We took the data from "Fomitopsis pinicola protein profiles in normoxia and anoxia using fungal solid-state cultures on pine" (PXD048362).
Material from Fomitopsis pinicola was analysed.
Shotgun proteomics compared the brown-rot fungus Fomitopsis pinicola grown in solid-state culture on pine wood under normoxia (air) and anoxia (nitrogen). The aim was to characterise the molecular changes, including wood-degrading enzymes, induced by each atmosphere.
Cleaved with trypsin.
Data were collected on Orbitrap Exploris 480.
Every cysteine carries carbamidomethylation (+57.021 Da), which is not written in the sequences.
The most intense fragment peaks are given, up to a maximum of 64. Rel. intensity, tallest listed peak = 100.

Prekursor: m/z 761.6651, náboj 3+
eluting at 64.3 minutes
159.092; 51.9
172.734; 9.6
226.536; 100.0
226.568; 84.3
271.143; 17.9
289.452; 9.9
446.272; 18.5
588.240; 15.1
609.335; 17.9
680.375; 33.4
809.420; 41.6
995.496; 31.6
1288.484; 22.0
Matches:
* HGEYTPEEDTEWEAYTLGR | probable
Elemental formula: C100H139N25O37
Theoretical neutral mass: 2281.9764 Da
Precursor mass error: -1.3 ppm
Intensity explained: 51%
Backbone bonds with an ion: 6 of 18
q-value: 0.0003
Source protein: Protein OS-9 homolog (FOMPIDRAFT_1013115, S8ETC3)
Position in protein: 190-208
Neutral mass: 2281.973 Da
Order not fixed by the main ion series: H1-T5, P6-E11, T16-R19
Interpreted peaks: 159.09 imm W | 446.27 y4+ | 588.24 b5+ | 609.34 y5+ | 680.38 y6+ | 809.42 y7+ | 995.50 y8+ | 1288.48 b11+